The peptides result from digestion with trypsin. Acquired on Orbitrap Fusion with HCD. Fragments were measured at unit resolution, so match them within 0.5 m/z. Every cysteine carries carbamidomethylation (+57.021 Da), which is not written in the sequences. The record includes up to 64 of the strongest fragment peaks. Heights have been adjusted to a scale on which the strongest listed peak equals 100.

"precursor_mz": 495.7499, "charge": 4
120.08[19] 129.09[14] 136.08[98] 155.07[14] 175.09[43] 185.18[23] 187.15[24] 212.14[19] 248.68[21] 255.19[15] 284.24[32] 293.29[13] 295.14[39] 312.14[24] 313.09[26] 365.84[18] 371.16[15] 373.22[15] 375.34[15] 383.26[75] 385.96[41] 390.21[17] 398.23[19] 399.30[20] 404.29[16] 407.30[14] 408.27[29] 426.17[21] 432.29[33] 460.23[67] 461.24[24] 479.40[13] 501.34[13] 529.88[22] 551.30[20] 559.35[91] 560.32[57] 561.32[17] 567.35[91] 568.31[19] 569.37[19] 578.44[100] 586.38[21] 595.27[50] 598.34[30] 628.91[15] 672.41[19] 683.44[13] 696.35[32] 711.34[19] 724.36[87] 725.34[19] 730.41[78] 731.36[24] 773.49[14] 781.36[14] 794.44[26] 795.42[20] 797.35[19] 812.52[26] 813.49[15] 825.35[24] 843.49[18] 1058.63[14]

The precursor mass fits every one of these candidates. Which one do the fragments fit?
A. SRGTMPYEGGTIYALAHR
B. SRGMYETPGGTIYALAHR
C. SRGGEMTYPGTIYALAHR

Candidate B. b and y ions with a match: 16 for A, 22 for B and 12 for C.

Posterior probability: 0.99
Explained peaks: Imm-Y at 136.08, y1 at 175.09, y4^2 at 248.68, y5^2 or b3-NH3 at 284.24, y2-NH3 at 295.14, y2 at 312.14, y6^2 at 365.84, y3 at 383.26, y11^3 at 385.96, b4 at 432.29, y9^2 at 501.34, y10^2 at 529.88, y5 at 567.35, y5+i at 568.31, y11^2 at 578.44, b5 at 595.27, y12^2 at 628.91, a6 at 696.35, b6 at 724.36, b6+i at 725.34, y6 at 730.41, y6+i at 731.36, a7 at 797.35, b7 at 825.35, y7 at 843.49, y10 at 1058.63